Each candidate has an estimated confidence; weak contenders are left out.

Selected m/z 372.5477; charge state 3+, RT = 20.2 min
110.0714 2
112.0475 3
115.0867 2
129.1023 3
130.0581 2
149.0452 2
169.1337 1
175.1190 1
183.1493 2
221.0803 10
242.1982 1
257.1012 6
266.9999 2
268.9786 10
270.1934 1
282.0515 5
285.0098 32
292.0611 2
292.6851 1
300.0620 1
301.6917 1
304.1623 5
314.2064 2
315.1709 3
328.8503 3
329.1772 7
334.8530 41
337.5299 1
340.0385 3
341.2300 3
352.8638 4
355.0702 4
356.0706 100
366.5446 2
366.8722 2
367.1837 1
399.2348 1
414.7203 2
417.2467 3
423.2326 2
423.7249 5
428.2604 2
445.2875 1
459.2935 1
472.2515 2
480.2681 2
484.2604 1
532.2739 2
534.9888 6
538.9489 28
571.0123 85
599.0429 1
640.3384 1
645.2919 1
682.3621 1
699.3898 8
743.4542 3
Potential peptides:
  RIASRDERI, probability 90%
Calculated mass: 1114.6207 Da
Share of listed intensity explained: 9%
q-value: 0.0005
Source protein: Synaptopodin-2 (SYNPO2, Q9UMS6)
Protein positions: 666-674
Measured neutral mass: 1114.621 Da
Stretches of unproven order: R8-I9
What each peak is:
242.1982 a2
270.1934 b2
292.6851 b5^2
341.2300 b3
366.5446 precursor-H2O^3
366.8722 precursor-NH3^3
399.2348 y3-H2O
414.7203 b7^2
417.2467 y3
423.7249 y7^2
428.2604 b4
480.2681 y8^2
484.2604 b8-NH3^2
532.2739 y4
682.3621 b6-NH3
699.3898 b6

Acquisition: The sample originates from Homo sapiens. Conditions of this sample: material: primary tumor tissue (colon); clinical group: mucinous adenocarcinoma; extract: HLA class I peptides (W6/32 immunoprecipitation). Prep note: protease digestion skipped. Run on Orbitrap Ascend.